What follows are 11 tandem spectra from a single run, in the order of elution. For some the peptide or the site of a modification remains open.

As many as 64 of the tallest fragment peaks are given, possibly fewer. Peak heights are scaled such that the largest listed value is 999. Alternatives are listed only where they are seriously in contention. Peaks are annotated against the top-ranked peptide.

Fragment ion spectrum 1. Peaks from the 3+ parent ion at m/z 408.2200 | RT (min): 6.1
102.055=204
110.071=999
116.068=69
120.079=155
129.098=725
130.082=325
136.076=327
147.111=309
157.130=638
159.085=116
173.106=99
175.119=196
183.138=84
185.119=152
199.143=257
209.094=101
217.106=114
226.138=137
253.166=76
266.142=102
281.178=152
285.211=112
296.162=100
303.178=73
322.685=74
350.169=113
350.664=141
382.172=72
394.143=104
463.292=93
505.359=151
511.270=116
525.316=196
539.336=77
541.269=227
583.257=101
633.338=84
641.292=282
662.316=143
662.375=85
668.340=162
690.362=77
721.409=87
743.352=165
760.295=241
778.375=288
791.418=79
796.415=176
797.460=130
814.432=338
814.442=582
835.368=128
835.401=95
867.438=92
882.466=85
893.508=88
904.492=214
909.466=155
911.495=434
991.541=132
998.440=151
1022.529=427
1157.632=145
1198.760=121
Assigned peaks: 147.11 (y1), 525.32 (y5), 662.38 (y6), 791.42 (y7), 904.49 (y8), 867.44 (b8), 226.14 (y4-NH3++), 633.34 (b6-CH4SO), 102.06 (E immonium), 110.07 (H immonium)
Matches:
- M[Oxidation]GLIEHGLAHK selected as M+1 (confidence 75%)
Observed mass: 1221.638 Da (M+1 peak)

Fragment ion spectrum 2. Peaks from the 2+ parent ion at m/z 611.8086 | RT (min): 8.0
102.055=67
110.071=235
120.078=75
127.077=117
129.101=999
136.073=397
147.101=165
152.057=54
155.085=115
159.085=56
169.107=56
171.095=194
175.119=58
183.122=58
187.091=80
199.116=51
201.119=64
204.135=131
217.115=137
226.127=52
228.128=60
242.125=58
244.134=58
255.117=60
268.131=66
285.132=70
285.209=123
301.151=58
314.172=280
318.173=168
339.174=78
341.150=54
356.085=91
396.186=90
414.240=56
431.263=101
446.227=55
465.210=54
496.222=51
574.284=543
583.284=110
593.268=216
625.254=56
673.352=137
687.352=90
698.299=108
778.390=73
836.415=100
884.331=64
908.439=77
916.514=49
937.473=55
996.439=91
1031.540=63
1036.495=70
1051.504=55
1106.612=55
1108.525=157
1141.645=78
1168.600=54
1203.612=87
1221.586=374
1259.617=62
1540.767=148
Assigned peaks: 574.28 (y5), 673.35 (y6), 836.42 (y7), 1051.50 (y10), 1108.53 (y11), 129.10 (y1-H2O), 136.07 (Y immonium)
Matches:
- LGGGTYVPDQSK selected as M+1 (confidence 99%)
Share of listed intensity explained: 31% | Cleavages seen: 5 of 11 | Observed mass: 1221.603 Da (M+1 peak)

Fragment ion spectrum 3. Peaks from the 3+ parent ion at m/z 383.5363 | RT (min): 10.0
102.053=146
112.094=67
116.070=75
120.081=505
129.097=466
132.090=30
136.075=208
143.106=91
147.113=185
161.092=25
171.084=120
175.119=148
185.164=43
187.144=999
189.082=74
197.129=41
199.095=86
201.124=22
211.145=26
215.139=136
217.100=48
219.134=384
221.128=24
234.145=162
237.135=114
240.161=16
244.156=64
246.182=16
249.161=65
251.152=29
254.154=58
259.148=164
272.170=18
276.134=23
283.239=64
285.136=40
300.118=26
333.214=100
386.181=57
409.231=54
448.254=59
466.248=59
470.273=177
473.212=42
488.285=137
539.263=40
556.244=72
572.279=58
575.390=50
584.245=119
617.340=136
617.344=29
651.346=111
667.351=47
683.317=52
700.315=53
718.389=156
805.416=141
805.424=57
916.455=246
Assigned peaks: 147.11 (y1), 234.15 (y2), 333.21 (y3), 470.27 (y4), 617.34 (y5), 718.39 (y6), 805.42 (y7), 215.14 (b2), 916.46 (y8-H2O), 197.13 (b2-H2O), 187.14 (a2), 237.14 (int HV), 285.14 (int FH), 386.18 (int TFH), 473.21 (int STFH), 120.08 (F immonium)
Matches:
- TIESTFHVSK (confidence 99%)
Error: -0.2 ppm | Share of listed intensity explained: 46% | Cleavages seen: 8 of 9 | Observed mass: 1147.587 Da

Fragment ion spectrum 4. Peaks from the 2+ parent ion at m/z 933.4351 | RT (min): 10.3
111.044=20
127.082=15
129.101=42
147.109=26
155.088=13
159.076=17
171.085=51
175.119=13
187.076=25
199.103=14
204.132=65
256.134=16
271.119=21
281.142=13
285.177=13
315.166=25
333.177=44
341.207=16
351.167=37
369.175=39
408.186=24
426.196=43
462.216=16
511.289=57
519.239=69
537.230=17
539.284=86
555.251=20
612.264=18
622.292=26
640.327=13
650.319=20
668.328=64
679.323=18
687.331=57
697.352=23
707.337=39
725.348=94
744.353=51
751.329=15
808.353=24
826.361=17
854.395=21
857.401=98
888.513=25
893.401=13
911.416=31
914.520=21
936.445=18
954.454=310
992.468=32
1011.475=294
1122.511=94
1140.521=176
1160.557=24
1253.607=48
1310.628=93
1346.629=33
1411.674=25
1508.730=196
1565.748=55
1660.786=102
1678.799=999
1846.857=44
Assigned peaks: none made
Matches: unidentified
Observed mass: 1864.856 Da

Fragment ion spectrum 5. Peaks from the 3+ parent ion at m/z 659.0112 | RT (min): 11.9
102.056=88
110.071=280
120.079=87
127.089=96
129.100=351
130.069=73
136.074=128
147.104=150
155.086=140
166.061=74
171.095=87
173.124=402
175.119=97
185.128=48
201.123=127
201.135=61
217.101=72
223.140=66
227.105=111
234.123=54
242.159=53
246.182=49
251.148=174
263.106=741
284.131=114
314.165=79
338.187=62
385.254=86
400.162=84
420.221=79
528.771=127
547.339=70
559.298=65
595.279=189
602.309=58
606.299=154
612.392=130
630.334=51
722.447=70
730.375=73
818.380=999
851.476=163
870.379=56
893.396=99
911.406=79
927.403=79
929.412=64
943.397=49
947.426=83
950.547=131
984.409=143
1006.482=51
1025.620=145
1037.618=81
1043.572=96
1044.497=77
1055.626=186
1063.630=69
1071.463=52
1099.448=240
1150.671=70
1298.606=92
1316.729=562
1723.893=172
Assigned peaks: 175.12 (y1), 385.25 (y3), 851.48 (y7), 950.55 (y8), 1063.63 (y9), 1150.67 (y10), 1723.89 (y15), 251.15 (b2), 338.19 (b3), 911.41 (b8), 893.40 (b8-H2O), 1006.48 (b9-H2O), 102.06 (E immonium), 110.07 (H immonium), 136.07 (Y immonium)
Matches:
- LHSYEGHSLVETVHPIR selected as M+1 (confidence 99%)
Share of listed intensity explained: 20% | Cleavages seen: 8 of 16 | Observed mass: 1974.012 Da (M+1 peak)

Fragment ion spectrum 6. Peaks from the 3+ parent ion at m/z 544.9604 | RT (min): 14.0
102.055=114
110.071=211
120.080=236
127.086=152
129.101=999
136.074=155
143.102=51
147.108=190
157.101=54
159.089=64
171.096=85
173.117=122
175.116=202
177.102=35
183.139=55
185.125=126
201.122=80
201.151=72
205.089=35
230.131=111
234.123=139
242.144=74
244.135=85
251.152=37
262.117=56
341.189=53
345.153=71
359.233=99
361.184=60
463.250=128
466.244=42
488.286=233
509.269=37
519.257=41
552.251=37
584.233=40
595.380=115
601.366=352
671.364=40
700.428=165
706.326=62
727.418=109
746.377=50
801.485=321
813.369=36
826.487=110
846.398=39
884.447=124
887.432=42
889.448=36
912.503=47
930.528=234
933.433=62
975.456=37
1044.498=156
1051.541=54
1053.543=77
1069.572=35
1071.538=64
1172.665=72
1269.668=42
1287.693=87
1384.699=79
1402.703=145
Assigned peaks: 175.12 (y1), 359.23 (y3), 488.29 (y4), 601.37 (y5), 700.43 (y6), 801.49 (y7), 930.53 (y8), 1172.67 (y10), 1287.69 (y11), 1402.70 (y12), 912.50 (y8-H2O), 1269.67 (y11-H2O), 1384.70 (y12-H2O), 813.37 (b7-H2O), 102.06 (E immonium)
Matches:
- TKDN[Deamidated]NKETVIEALR selected as M+1 (confidence 75%)
- TKDNN[Deamidated]KETVIEALR selected as M+1 (confidence 15%)
Observed mass: 1631.859 Da (M+1 peak)

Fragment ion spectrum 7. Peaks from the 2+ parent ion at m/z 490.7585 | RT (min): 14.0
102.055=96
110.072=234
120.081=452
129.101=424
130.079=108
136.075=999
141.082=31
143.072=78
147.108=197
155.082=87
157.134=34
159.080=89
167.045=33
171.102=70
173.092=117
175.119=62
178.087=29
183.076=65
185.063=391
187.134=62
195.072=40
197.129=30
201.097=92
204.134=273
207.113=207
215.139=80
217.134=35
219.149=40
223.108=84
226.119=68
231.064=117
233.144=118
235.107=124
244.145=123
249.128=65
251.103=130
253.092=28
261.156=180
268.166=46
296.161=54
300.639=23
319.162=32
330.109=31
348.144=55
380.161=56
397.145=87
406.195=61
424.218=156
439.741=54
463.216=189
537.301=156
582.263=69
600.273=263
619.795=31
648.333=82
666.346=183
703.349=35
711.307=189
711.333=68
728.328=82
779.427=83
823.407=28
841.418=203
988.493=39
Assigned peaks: 261.16 (y2), 424.22 (y3), 537.30 (y4), 666.35 (y5), 779.43 (y6), 129.10 (y1-H2O), 648.33 (y5-H2O), 183.08 (b2-H2O), 296.16 (b3-H2O), 102.06 (a1), 173.09 (a2), 406.20 (int ELY), 136.08 (Y immonium)
Matches:
- EAIELYNK selected as M+1 (confidence 99%)
Share of listed intensity explained: 34% | Cleavages seen: 5 of 7 | Observed mass: 979.502 Da (M+1 peak)

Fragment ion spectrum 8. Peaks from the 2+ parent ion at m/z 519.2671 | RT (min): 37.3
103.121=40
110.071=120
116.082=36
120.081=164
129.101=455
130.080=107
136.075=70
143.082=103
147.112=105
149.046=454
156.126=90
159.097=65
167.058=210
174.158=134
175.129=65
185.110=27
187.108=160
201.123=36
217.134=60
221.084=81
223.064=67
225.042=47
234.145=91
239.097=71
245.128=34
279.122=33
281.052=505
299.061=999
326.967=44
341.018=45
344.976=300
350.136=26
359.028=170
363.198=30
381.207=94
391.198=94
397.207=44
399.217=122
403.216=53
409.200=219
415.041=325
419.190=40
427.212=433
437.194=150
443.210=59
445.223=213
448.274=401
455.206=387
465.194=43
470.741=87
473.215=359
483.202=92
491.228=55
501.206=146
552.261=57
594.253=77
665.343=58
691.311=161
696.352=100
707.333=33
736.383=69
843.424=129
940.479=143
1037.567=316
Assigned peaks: 147.11 (y1), 234.15 (y2), 696.35 (y6), 843.42 (y7), 940.48 (y8), 470.74 (y8++), 691.31 (b6), 129.10 (y1-H2O), 445.22 (y4-NH3), 120.08 (F immonium)
Matches:
- PPFFSDISK (confidence 85%)
Error: -3.2 ppm | Share of listed intensity explained: 17% | Cleavages seen: 6 of 8 | Observed mass: 1036.520 Da

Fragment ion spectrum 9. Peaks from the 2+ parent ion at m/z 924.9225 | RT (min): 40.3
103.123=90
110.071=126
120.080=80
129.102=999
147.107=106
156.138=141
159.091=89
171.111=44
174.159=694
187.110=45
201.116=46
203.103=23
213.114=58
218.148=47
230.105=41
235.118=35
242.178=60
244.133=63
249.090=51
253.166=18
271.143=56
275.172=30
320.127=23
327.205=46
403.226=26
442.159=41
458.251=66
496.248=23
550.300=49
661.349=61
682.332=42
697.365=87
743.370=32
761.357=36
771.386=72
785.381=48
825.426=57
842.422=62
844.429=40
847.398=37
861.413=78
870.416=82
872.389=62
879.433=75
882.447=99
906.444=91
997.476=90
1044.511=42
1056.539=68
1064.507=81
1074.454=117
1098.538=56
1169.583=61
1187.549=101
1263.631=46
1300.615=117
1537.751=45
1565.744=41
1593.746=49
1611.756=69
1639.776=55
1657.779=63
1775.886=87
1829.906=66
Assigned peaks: 872.39 (y7), 1074.45 (y9), 1300.62 (y11), 249.09 (b2), 320.13 (b3), 120.08 (F immonium)
Matches:
- M[Oxidation]TAEVLISDSYGENFR selected as M+1 (confidence 45%)
Observed mass: 1847.830 Da (M+1 peak)

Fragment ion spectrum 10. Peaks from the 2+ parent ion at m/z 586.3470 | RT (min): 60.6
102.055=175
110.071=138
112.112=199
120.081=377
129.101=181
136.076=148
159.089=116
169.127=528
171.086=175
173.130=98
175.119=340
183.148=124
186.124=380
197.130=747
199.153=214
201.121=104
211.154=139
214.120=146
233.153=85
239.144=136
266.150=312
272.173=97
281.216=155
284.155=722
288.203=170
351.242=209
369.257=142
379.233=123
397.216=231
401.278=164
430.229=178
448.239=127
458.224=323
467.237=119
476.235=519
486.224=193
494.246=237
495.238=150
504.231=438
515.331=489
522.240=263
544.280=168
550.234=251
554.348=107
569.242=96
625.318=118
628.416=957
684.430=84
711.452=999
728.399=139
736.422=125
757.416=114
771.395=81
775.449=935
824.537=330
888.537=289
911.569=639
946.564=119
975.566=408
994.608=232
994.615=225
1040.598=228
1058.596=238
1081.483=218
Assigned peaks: 175.12 (y1), 288.20 (y2), 515.33 (y4), 628.42 (y5), 775.45 (y6), 888.54 (y7), 975.57 (y8), 197.13 (b2), 544.28 (b5), 711.45 (y6-CH4SO), 824.54 (y7-CH4SO), 911.57 (y8-CH4SO), 266.15 (b3-H2O), 379.23 (b4-H2O), 112.11 (a1), 554.35 (p-CH4SO++)
Matches:
- [Delta:H(2)C(2)]-LGSLM[Oxidation]LNILR (confidence 65%)
Observed mass: 1170.679 Da

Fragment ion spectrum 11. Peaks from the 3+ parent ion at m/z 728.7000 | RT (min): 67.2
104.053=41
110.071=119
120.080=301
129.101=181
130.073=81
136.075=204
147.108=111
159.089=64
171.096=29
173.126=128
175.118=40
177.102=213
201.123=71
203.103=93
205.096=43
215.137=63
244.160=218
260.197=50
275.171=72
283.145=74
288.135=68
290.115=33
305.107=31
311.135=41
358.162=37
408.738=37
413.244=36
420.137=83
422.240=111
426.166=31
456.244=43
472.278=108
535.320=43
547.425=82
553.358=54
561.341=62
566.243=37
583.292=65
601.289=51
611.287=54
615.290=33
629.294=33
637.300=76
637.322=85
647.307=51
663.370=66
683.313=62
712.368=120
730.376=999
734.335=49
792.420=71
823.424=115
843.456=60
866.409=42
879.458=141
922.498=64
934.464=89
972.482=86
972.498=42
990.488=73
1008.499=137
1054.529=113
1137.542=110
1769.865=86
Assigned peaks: 275.17 (y3), 422.24 (y4), 535.32 (y5), 1008.50 (y9), 1137.54 (y10), 1769.87 (y15), 990.49 (y17++), 205.10 (b2), 934.46 (b8), 129.10 (y1-H2O), 201.12 (y2-NH3), 177.10 (a2), 730.38 (int PIKEDF), 120.08 (F immonium)
Matches:
- GFPIKEDFLEQSEELFGAK (confidence 85%)
Error: -0.2 ppm | Share of listed intensity explained: 41% | Cleavages seen: 8 of 18 | Observed mass: 2183.078 Da

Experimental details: Digestion of the proteins employed trypsin.